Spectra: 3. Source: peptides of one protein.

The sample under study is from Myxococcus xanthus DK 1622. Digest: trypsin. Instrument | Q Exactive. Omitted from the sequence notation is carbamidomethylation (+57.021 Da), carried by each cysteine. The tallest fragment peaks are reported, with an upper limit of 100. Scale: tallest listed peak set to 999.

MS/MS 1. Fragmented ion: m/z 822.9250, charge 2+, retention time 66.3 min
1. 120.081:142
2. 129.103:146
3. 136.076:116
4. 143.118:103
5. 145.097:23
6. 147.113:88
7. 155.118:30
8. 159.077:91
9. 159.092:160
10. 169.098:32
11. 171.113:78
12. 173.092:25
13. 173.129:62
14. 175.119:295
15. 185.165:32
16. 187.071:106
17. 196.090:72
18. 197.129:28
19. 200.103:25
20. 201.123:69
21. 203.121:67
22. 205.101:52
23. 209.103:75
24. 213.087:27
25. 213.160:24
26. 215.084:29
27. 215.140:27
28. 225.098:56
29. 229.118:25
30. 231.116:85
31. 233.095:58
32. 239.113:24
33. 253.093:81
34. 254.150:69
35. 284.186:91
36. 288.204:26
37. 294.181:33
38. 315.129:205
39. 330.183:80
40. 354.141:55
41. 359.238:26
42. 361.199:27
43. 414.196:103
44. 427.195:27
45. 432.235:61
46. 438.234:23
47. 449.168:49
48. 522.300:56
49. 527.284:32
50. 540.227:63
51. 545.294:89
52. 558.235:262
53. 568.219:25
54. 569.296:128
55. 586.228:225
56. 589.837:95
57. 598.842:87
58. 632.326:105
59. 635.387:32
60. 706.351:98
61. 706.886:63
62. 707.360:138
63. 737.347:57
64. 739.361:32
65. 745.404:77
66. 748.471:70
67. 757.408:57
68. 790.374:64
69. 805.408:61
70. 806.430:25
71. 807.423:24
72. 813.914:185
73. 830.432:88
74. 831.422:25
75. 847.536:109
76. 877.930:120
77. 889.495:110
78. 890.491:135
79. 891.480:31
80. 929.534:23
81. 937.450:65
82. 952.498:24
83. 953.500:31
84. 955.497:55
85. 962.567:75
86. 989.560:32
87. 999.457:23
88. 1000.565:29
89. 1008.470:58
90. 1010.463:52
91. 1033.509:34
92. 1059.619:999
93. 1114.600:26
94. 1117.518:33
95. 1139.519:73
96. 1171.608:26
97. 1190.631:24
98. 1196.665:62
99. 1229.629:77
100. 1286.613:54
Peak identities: y1+ +R (175.119); y2+ +L (288.204); y3+ +A (359.238); y4+ +Y (522.300); y5+ +I (635.387); y6+ +I (748.471); y7+ +V (847.536); y8+ +D (962.567); y9+ +P (1059.619); y10+ +H (1196.665); y10++ (598.842); y12++ +TD (706.886); y13++ +T (757.408); b2+ +MT (233.095); b4+ +TD (449.168); b5+ +H (586.228); b9+ (1010.463); b11+ +IY (1286.613); y10-H2O++ (589.837); b2-H2O+ (215.084); b5-H2O+ (568.219); a2+ (205.101); a5+ (558.235); precursor-H2O++ (813.914); int TDH (354.141); imm(Y) (136.076)
Shortlist:
1. MTTDHPDVIIYALR | confident

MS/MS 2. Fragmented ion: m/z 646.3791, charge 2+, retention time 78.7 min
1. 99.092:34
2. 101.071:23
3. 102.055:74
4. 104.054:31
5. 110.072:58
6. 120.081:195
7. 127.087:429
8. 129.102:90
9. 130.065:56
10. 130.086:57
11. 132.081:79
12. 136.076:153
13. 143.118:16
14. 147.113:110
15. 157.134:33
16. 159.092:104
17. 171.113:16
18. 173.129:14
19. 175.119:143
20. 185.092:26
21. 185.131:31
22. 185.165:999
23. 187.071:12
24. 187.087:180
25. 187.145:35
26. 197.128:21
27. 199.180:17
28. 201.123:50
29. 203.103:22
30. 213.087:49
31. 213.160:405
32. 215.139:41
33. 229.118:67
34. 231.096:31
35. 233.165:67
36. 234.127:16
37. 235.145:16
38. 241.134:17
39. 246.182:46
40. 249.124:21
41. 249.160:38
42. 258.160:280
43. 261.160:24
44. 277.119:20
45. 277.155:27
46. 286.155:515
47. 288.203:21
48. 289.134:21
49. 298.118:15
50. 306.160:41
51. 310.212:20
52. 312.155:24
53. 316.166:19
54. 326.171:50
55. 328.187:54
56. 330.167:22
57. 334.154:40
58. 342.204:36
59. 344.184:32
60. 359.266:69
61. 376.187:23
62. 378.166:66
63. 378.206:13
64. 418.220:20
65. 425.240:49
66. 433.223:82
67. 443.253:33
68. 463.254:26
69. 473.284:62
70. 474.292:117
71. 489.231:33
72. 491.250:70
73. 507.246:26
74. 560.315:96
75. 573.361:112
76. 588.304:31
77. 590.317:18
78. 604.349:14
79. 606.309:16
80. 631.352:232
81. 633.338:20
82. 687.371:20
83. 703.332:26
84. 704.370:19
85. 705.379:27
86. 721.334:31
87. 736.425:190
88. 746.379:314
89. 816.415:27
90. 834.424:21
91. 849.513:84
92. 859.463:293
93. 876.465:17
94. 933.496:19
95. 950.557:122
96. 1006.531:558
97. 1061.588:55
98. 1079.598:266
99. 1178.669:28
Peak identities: y1+ +K (147.113); y2+ +V (246.182); y3+ +L (359.266); y4+ +D (474.292); y5+ +V (573.361); y6+ +Y (736.425); y7+ +L (849.513); y8+ +T (950.557); y9+ +E (1079.598); y10+ +V (1178.669); b2+ +LV (213.160); b3+ +E (342.204); b4+ +T (443.253); b8+ (933.496); y1-H2O+ (129.102); y1-NH3+ (130.086); y9-H2O+ (1061.588); b4-H2O+ (425.240); a2+ (185.165); int VET-H2O (312.155); int ETL-H2O (326.171); int VDL (328.187); int VET (330.167); int ETL (344.184); int YVD (378.166); int TLY (378.206); int LYVD (491.250); int ETLY (507.246); imm(E) (102.055); imm(Y) (136.076)
Shortlist:
1. LVETLYVDLVK | confident
Likely also present: VWFLDASGQIR [z=2] - y1+ (175.119); b2+ (286.155); y2+ (288.203); b3+ (433.223); y4+ (473.284); y5+ (560.315); y6+ (631.352); y7+ (746.379); y8+ (859.463); y9+ (1006.531)

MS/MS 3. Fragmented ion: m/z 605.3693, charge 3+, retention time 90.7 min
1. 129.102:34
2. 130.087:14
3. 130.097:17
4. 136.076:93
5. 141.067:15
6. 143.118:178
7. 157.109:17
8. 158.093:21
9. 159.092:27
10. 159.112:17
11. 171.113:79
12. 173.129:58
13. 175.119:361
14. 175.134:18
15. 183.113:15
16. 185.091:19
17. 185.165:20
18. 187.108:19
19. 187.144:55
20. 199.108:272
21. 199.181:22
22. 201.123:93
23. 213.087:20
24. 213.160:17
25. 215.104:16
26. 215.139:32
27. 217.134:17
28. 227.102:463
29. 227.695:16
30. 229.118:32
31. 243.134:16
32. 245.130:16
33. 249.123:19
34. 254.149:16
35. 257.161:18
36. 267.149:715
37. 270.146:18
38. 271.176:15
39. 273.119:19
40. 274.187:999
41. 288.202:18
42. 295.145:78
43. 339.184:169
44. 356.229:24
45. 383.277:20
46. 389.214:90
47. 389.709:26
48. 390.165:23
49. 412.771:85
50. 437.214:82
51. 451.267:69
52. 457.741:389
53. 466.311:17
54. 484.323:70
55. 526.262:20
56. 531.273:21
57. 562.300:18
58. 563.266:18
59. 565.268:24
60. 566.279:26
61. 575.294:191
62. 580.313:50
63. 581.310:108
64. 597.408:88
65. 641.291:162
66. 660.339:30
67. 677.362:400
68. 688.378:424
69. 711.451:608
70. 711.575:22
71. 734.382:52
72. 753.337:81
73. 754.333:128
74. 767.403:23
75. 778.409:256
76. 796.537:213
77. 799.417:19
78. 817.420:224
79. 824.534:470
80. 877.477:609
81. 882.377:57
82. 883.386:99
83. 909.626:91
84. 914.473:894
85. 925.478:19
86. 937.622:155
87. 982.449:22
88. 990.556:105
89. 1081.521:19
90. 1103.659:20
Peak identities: y1+ +R (175.119); y2+ +L (288.202); y3+ +Y (451.267); y4+ +E (580.313); y5+ +P (677.362); y5++ (339.184); y6+ +T (778.409); y6++ (389.709); y7+ +V (877.477); y8+ +I (990.556); b3+ +RII (383.277); b4+ +T (484.323); b5+ +L (597.408); b6+ +N (711.451); b6++ (356.229); b7+ +L (824.534); b7++ (412.771); b8+ +I (937.622); y1-H2O+ (157.109); y1-NH3+ (158.093); y2-NH3+ (271.176); y4-H2O+ (562.300); y5-NH3+ (660.339); b4-H2O+ (466.311); a7+ (796.537); a8+ (909.626); int PEY (390.165); imm(Y) (136.076)
Shortlist:
1. RIITLNLIVTPEYLR | confident
Likely also present: GLETTLDVVEGMQFDR [z=3] - b2+ (171.113); y3+ (437.214); y4+ (565.268); y6+ (753.337); y7+ (882.377)

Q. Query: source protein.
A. Phosphoribosyltransferase domain-containing protein (MXAN_5071, Q1D298).

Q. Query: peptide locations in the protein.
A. LVETLYVDLVK (52-62), RIITLNLIVTPEYLR (195-209), MTTDHPDVIIYALR (211-224).

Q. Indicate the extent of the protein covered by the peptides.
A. They cover 15% of the protein, 40 of its 271 residues.